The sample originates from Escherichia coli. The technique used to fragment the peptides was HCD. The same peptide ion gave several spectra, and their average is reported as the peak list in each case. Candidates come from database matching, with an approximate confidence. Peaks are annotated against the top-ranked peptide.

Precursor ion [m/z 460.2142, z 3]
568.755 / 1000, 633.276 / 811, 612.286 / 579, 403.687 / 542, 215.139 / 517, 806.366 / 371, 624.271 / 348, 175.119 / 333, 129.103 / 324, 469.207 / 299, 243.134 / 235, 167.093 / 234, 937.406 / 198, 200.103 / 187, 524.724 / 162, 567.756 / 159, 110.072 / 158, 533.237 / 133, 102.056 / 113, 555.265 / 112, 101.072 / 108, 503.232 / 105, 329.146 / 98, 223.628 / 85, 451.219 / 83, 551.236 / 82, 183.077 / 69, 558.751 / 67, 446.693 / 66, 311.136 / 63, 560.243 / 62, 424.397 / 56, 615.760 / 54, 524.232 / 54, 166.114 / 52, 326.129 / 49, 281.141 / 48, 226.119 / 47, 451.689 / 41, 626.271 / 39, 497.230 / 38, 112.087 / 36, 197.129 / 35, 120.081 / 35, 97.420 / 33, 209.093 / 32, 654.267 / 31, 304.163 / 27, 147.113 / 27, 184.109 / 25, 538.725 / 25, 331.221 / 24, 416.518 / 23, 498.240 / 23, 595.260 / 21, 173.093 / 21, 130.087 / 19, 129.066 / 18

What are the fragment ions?
175.119 -> y1; 304.163 -> y2; 498.240 -> y4; 555.265 -> y5; 612.286 -> y6; 806.366 -> y7; 403.687 -> y7++; 937.406 -> y8; 469.207 -> y8++; 533.237 -> y9++; 568.755 -> y10++; 633.276 -> y11++; 243.134 -> b2; 595.260 -> y6-NH3; 524.232 -> y9-H2O++; 524.724 -> y9-NH3++; 560.243 -> y10-NH3++; 624.271 -> y11-H2O++; 215.139 -> a2; 200.103 -> AQ internal; 311.136 -> EAQ-H2O internal; 326.129 -> MH(cam) internal; 329.146 -> EAQ internal; 101.072 -> immonium Q; 102.056 -> immonium E; 110.072 -> immonium H; 112.087 -> immonium R-NH3

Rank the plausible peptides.
IEAQMH(cam)GGGHER [95%]

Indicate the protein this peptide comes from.
Cysteine desulfurase IscS (iscS, P0A6B7), residues 226 to 237.